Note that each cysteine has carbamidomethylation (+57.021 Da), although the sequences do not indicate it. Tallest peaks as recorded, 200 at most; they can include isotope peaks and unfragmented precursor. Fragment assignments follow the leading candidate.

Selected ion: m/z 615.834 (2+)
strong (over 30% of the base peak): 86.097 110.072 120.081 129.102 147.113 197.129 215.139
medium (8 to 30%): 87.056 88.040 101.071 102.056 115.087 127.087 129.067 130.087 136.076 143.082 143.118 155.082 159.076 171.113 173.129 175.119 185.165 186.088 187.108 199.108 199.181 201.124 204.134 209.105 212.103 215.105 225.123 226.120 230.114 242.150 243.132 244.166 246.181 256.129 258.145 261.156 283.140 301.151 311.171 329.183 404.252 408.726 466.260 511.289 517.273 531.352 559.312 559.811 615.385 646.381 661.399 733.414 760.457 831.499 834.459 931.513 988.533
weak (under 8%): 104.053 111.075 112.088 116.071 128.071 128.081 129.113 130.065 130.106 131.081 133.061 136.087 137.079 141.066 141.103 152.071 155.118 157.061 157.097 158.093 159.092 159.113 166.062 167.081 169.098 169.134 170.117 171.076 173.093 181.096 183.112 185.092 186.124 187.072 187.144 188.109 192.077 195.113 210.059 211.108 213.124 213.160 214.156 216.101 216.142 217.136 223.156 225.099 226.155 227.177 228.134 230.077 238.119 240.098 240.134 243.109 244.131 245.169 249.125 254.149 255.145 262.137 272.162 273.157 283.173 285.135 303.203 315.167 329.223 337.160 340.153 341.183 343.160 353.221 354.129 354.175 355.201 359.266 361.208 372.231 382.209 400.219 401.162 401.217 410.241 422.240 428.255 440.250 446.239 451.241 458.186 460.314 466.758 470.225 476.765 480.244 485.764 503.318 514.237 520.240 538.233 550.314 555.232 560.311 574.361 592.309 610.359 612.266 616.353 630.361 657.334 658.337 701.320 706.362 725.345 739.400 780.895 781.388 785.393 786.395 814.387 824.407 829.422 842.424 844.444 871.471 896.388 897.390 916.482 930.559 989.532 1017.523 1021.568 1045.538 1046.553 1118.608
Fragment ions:
  147.113 y1+
  246.181 y2+
  359.266 y3+
  460.314 y4+
  531.352 y5+
  646.381 y6+
  733.414 y7+
  834.459 y8+
  931.513 y9+
  466.260 y9++
  988.533 y10+
  243.132 b2+
  129.102 y1-H2O+
  130.087 y1-NH3+
  408.726 y8-H2O++
  485.764 y10-H2O++
  225.123 b2-H2O+
  480.244 b5-H2O+
  102.056 a1+
  215.139 a2+
  272.162 a3+
  238.119 int GPT-H2O
  256.129 int GPT
  343.160 int GPTS
  86.097 imm L/I
  88.040 imm D
  216.142 a2+ 13C
  466.758 y9++ 13C
  989.532 y10+ 13C
Likeliest peptide: EIGPTSDATLVK
Confidence in the match: very high, 99%
Alternatives: -
Modified residues: none
Monoisotopic mass: 1229.6503 Da
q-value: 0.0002
Protein match: Ubiquitin carboxyl-terminal hydrolase (ubh-1, Q9UAV3)
Neutral mass: 1229.653 Da
Residues whose order the peaks leave open: E1-I2

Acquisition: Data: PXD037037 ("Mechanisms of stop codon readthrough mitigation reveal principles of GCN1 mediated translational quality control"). The study's record names Caenorhabditis elegans and Homo sapiens. Digestion of the proteins employed trypsin. Recorded with HCD fragmentation (instrument: Q Exactive HF).